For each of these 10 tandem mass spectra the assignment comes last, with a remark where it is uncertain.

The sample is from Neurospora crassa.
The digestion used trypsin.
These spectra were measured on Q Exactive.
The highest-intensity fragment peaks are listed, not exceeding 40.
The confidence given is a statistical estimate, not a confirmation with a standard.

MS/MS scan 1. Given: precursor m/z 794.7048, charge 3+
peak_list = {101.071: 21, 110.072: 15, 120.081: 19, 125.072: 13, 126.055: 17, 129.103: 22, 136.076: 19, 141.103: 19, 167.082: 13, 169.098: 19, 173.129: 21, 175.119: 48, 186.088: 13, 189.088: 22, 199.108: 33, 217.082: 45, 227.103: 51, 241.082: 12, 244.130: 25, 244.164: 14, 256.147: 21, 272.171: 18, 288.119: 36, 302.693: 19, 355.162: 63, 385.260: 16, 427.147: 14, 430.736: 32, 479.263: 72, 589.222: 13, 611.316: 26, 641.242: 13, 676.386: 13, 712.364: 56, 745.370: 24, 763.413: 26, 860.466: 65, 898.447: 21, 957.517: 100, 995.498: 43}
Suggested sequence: T[+79.9663]VTFNEDLAPEQPPSGSFPIR 0.50; alternatively TVT[+79.9663]FNEDLAPEQPPSGSFPIR 0.35
Localization is not certain.
Protein: Transcription factor Rba50 (NCU06859, Q7S0F6) | Position in protein: 205-225 | Taxon: Neurospora crassa
Fragment assignments for the first candidate: Q immonium at 101.07; F immonium at 120.08; y1 at 175.12; internal PEQ at 355.16; y3 at 385.26; y8²⁺ at 430.74; y9²⁺ at 479.26; y6 at 676.39; y7 at 763.41; y8 at 860.47; y9 at 957.52

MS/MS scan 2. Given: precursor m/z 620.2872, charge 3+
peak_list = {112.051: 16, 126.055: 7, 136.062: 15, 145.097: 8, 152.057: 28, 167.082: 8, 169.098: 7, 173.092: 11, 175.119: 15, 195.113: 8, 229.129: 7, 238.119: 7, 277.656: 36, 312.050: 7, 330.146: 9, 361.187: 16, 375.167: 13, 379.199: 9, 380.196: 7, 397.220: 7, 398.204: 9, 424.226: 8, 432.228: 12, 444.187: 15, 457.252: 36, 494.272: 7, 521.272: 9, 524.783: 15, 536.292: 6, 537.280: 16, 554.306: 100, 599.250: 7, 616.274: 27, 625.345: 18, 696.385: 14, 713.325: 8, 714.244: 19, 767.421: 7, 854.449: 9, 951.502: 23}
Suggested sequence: TAS[+79.9663]PYNPPPSAAAPPANR 0.95
Mods: phosphorylation on S3 | Share of listed intensity explained: 71% | Protein: Protein transport protein sec31 (sec31, Q873A1) | Position in protein: 1037-1054 | Taxon: Neurospora crassa
Fragment assignments: a2 at 145.10; internal AP at 169.10; b2 at 173.09; y1 at 175.12; internal PP at 195.11; y4²⁺ at 229.13; y5²⁺ at 277.66; internal PYN at 375.17; internal PPPS at 379.20; internal PPAN at 380.20; internal PSAAA at 398.20; y4 at 457.25; internal PPPSAA at 521.27; y11²⁺ at 524.78; y5-NH3 at 537.28; y5 at 554.31; b6-H3PO4 at 616.27; y6 at 625.35; y7 at 696.39; b7-H3PO4 at 713.33; b6 at 714.24; y8 at 767.42; y9 at 854.45; y10 at 951.50

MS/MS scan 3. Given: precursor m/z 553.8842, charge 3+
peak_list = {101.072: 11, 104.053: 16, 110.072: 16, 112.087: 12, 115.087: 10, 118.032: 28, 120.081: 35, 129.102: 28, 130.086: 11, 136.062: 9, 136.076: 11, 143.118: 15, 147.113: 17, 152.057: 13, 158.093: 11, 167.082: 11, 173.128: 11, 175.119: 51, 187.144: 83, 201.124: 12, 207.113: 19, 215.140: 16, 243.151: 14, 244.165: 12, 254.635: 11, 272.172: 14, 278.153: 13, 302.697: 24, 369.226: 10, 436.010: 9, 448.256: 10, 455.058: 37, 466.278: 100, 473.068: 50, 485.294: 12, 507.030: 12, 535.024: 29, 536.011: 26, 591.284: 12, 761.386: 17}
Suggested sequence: LSSFAS[+79.9663]DDS[+79.9663]AAAVMK 0.35; alternatively LSS[+79.9663]FASDDS[+79.9663]AAAVMK 0.30; alternatively LSS[+79.9663]FAS[+79.9663]DDSAAAVMK 0.15
Localization is not certain.
Protein: Mannose-1-phosphate guanyltransferase (NCU02414, Q7S4E5) | Position in protein: 538-552 | Taxon: Neurospora crassa
Fragment assignments for the first candidate: M immonium at 104.05; F immonium at 120.08; y1-H2O at 129.10; y1-NH3 at 130.09; y1 at 147.11; a2 at 173.13; b2 at 201.12; y2 at 278.15; y4 at 448.26

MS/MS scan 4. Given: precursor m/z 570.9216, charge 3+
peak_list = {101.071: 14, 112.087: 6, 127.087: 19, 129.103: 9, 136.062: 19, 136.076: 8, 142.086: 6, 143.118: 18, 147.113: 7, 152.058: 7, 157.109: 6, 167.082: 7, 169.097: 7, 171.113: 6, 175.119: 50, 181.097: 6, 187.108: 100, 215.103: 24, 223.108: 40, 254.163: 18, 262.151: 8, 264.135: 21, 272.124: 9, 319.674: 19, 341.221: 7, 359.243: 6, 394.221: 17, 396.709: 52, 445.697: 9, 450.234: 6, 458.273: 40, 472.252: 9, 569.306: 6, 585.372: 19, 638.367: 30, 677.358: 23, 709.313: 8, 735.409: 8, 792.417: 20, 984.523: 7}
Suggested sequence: DVGIQTS[+79.9663]PPPT[+79.9663]PSVR 0.70; alternatively DVGIQT[+79.9663]SPPPT[+79.9663]PSVR 0.15
Localization is not certain.
Protein: Peroxisomal membrane protein PEX14 (pex33, Q7RY61) | Position in protein: 266-280 | Taxon: Neurospora crassa
Fragment assignments for the first candidate: Q immonium at 101.07; R-NH3 immonium at 112.09; y1-H2O at 157.11; y1 at 175.12; a2 at 187.11; b2 at 215.10; b3 at 272.12; y4 at 458.27; y6-H3PO4 at 638.37; y7-H3PO4 at 735.41

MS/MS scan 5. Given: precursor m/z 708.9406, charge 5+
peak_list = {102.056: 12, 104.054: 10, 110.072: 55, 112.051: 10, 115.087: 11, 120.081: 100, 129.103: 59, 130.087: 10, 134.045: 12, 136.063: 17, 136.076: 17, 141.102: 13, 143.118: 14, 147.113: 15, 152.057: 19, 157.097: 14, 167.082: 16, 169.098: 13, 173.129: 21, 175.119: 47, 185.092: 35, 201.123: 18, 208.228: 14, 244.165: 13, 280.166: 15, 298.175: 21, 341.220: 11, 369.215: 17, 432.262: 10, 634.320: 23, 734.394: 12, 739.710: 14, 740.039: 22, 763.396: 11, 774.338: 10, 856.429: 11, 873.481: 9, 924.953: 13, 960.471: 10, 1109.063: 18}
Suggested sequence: NS[+79.9663]SSQTSIAPSIAPSIAHSTTTSHSHNQLLTER 0.15; alternatively NSS[+79.9663]SQTSIAPSIAPSIAHSTTTSHSHNQLLTER 0.10; alternatively NSSS[+79.9663]QTSIAPSIAPSIAHSTTTSHSHNQLLTER 0.10; alternatively NSSSQTS[+79.9663]IAPSIAPSIAHSTTTSHSHNQLLTER 0.10
Localization is not certain.
Fragment assignments for the first candidate: E immonium at 102.06; H immonium at 110.07; y1 at 175.12; internal PSI-H2O at 280.17; internal PSI at 298.18; internal SIAP at 369.22; y20³⁺ at 739.71; y20³⁺ M+1 at 740.04; y21³⁺ at 763.40; y15²⁺ at 856.43; y7 at 873.48; y16²⁺ at 924.95; y17²⁺ at 960.47; y20²⁺ at 1109.06

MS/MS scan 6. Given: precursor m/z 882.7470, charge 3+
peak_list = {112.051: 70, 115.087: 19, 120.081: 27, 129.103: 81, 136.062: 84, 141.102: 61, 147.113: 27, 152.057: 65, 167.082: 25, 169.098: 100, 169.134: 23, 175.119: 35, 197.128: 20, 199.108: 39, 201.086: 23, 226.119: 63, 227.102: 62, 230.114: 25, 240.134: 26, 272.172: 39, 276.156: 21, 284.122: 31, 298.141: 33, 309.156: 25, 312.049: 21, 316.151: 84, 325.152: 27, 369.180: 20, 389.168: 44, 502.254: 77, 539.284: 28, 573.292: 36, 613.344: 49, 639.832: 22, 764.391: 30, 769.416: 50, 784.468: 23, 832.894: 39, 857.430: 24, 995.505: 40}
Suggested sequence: APLQEPQPEAPSAS[+79.9663]PAPEPVAPEEK 0.70; alternatively APLQEPQPEAPS[+79.9663]ASPAPEPVAPEEK 0.20
Localization is not certain.
Protein: SAP domain-containing protein (NCU07731, Q7S8Q9) | Position in protein: 105-129 | Taxon: Neurospora crassa
Fragment assignments for the first candidate: y1-H2O at 129.10; a2 at 141.10; y1 at 147.11; b2 at 169.10; y2 at 276.16; internal PEA at 298.14; y4 at 502.25; b5 at 539.28; y5 at 573.29; b7 at 764.39; y7 at 769.42; y9 at 995.51

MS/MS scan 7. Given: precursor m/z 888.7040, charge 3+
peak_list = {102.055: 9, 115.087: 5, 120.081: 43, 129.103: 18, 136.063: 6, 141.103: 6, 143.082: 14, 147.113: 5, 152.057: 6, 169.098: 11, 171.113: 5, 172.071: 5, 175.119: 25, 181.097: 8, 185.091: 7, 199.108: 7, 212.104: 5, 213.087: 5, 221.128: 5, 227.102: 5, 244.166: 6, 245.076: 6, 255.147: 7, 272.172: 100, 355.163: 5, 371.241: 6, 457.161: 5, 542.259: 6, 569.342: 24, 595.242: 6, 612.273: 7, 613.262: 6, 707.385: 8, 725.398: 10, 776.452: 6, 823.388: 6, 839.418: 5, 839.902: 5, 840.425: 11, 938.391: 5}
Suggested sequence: NGSGGTGVVDEETFDNFDSS[+79.9663]PTVPR 0.75; alternatively NGSGGTGVVDEETFDNFDS[+79.9663]SPTVPR 0.15
Localization is not certain.
Protein: Phosphopantothenate-cysteine ligase (NCU09090, V5IRB7) | Position in protein: 252-276 | Taxon: Neurospora crassa
Fragment assignments for the first candidate: E immonium at 102.06; F immonium at 120.08; internal PT-CO at 171.11; b2 at 172.07; y1 at 175.12; internal PT-H2O at 181.10; internal PT at 199.11; internal DE at 245.08; y2-NH3 at 255.15; y2 at 272.17; y3 at 371.24; y5 at 569.34; b8-H2O at 612.27; b8-NH3 at 613.26; y7-H3PO4 at 725.40; y8-H3PO4 at 840.43; y8 at 938.39

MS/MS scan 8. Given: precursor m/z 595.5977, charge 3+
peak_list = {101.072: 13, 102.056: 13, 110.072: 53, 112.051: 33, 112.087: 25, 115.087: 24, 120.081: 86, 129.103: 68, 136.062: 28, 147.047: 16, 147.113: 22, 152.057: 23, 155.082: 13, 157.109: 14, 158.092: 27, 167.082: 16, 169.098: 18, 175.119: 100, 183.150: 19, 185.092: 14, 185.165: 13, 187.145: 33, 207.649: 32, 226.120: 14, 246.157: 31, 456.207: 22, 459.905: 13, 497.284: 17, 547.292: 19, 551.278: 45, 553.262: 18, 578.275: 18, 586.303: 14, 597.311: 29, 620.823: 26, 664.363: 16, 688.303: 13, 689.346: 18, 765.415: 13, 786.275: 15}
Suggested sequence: RSSSS[+79.9663]SNFSTITTSSR 0.20; alternatively RSSS[+79.9663]SSNFSTITTSSR 0.20; alternatively RSS[+79.9663]SSSNFSTITTSSR 0.20; alternatively RS[+79.9663]SSSSNFSTITTSSR 0.15
Localization is not certain.
Fragment assignments for the first candidate: R-NH3 immonium at 112.09; F immonium at 120.08; y1-H2O at 157.11; y1-NH3 at 158.09; y1 at 175.12; y5 at 551.28; y6 at 664.36; b7-H3PO4 at 688.30; y7 at 765.42; b7 at 786.28

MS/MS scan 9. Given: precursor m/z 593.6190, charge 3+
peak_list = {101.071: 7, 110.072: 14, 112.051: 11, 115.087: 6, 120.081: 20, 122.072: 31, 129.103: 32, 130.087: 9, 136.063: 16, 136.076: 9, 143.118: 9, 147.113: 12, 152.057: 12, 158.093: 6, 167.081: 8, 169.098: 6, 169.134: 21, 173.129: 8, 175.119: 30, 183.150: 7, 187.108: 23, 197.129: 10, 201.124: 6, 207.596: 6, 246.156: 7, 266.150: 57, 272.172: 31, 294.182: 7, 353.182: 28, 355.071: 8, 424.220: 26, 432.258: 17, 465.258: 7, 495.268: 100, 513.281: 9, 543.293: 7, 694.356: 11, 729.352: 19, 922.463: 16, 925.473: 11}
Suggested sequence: T[+79.9663]RSDSKVPVGEAPEAR 0.40; alternatively TRSDS[+79.9663]KVPVGEAPEAR 0.25; alternatively TRS[+79.9663]DSKVPVGEAPEAR 0.20
Localization is not certain.
Protein: Cell wall biogenesis protein phosphatase Ssd1 (gul-1, Q1K842) | Position in protein: 1295-1310 | Taxon: Neurospora crassa
Fragment assignments for the first candidate: y1-NH3 at 158.09; y1 at 175.12; y2 at 246.16; y5 at 543.29; y7 at 729.35; y9 at 925.47

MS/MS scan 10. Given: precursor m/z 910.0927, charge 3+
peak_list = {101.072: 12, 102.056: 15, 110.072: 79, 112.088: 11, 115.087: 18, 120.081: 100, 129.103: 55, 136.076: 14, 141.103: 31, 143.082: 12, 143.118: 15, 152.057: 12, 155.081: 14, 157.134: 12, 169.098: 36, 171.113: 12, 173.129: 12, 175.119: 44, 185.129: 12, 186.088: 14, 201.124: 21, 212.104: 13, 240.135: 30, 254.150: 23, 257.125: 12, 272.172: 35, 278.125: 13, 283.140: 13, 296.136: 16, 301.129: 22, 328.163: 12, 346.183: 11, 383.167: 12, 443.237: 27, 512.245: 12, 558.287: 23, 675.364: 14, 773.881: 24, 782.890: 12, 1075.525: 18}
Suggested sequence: SAHSVSSLLSDHPQS[+79.9663]PRPGQFSGGGR 0.25; alternatively SAHSVS[+79.9663]SLLSDHPQSPRPGQFSGGGR 0.15; alternatively SAHSVSS[+79.9663]LLSDHPQSPRPGQFSGGGR 0.10; alternatively SAHSVSSLLS[+79.9663]DHPQSPRPGQFSGGGR 0.05
Localization is not certain.
Fragment assignments for the first candidate: Q immonium at 101.07; H immonium at 110.07; R-NH3 immonium at 112.09; F immonium at 120.08; y1 at 175.12; b3-H2O at 278.13; internal PGQ at 283.14; b3 at 296.14; y4 at 346.18; b4 at 383.17; y11²⁺ at 558.29; y15-H3PO4²⁺ at 773.88